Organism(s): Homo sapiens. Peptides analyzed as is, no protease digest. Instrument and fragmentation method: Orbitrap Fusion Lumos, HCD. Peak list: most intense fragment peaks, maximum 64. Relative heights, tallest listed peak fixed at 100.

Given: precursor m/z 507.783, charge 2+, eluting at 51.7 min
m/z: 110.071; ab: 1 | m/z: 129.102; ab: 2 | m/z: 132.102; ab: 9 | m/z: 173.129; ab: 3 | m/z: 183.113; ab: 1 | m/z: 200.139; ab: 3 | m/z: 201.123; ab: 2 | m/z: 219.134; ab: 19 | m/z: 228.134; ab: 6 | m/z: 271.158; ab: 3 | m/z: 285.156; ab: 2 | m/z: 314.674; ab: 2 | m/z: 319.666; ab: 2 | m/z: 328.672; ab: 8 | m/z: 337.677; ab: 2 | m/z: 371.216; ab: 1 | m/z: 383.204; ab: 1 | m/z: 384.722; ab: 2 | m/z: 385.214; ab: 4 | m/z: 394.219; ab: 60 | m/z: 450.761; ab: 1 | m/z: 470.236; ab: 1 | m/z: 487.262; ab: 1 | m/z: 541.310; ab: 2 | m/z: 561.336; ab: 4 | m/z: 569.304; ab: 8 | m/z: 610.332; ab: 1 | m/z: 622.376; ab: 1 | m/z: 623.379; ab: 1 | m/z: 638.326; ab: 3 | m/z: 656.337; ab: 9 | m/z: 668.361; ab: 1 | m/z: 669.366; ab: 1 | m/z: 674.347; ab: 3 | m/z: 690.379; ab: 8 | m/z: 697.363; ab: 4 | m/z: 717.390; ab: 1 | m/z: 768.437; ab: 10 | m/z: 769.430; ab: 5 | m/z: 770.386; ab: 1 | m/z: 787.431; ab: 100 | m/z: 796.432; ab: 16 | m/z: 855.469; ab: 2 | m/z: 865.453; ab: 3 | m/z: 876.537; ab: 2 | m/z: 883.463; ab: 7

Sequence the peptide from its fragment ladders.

With a charge of 2+, the precursor at m/z 507.783 amounts to 1013.551 Da as a neutral molecule.

y fragments, read from the C-terminus, starting with one water and one proton (19.018):
y1 132.102: +113.084 = L/I
y2 219.134: +87.032 = S
y ion 561.336: +342.202 = a stretch that the mass alone does not identify
y ion 690.379: +129.043 = E
y ion 787.431: +97.052 = P
Difference between MH+ and the last y ion: 227.13 = a gap (could be A + R, or L/I + N, or Q + V, in either order)

The b series goes from the N-terminus, and its starting value is a proton (1.007):
b ion 228.134: +227.127 = a gap (could be A + R, or L/I + N, or Q + V, in either order)
b ion 610.332: +382.198 = a stretch that the mass alone does not identify
b ion 697.363: +87.031 = S
b ion 796.432: +99.069 = V
b ion 883.463: +87.031 = S
MH+ - H2O - last b ion: 113.09 = L/I

The complement of y 561.336 lies 156.10 from b 610.332: R

Putting the steps together: [gap 227.127]PERSVSL. This is not a full sequence. Each L may be isoleucine.

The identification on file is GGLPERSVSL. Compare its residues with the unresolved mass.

Gap 227.127 -> GGL (227.127)
Calculated mass 1013.551 Da; observed 1013.551 Da.

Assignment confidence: 0.99
Interpreted peaks: 132.102 [y1]; 219.134 [y2]; 561.336 [y5]; 690.379 [y6]; 787.431 [y7]; 394.219 [y7²⁺]; 450.761 [y8²⁺]; 228.134 [b3]; 610.332 [b6]; 697.363 [b7]; 796.432 [b8]; 883.463 [b9]; 201.123 [y2-H2O]; 385.214 [y7-H2O²⁺]; 865.453 [b9-H2O]; 200.139 [a3]; 669.366 [a7]; 768.437 [a8]; 855.469 [a9]; 383.204 [int. PER]; 470.236 [int. PERS]; 569.304 [int. PERSV]; 656.337 [int. PERSVS]